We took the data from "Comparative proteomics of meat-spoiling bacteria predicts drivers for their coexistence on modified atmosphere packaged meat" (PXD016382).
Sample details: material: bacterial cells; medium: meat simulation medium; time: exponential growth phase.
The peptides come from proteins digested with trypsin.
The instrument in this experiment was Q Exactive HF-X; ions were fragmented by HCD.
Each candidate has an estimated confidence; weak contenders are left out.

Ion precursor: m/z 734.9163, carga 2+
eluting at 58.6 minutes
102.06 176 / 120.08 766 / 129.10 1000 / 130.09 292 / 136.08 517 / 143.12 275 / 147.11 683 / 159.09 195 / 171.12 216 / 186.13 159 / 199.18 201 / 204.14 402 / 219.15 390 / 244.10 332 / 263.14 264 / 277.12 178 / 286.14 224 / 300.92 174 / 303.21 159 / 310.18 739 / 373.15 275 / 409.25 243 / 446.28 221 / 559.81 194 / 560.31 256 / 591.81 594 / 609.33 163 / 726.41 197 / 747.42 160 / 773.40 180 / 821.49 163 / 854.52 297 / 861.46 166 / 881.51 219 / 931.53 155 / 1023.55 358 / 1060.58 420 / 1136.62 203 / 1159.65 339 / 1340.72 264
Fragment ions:
| m/z | ion |
|---|---|
| 102.06 | immonium E |
| 120.08 | immonium F |
| 129.10 | y_1-H2O |
| 130.09 | y_1-NH3 |
| 136.08 | immonium Y |
| 147.11 | y_1 |
| 186.13 | b_2 |
| 263.14 | internal-VY |
| 310.18 | y_2 |
| 409.25 | y_3 |
| 446.28 | b_4 |
| 559.81 | y_10-H2O++ |
| 560.31 | y_10-NH3++ |
| 609.33 | y_5 |
| 726.41 | parent-NH3++ |
| 747.42 | b_7 |
| 821.49 | y_7 |
| 931.53 | b_9 |
| 1023.55 | y_9 |
| 1060.58 | b_10 |
| 1136.62 | y_10 |
| 1159.65 | b_11 |
| 1340.72 | y_12 |
Rank 1: KGFLSDVIAEVYK 99%
Modifications: none
Calculated mass: 1467.7973 Da
Precursor error: +14.1 ppm
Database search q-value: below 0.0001
Order not shown by the fragments: S5-D6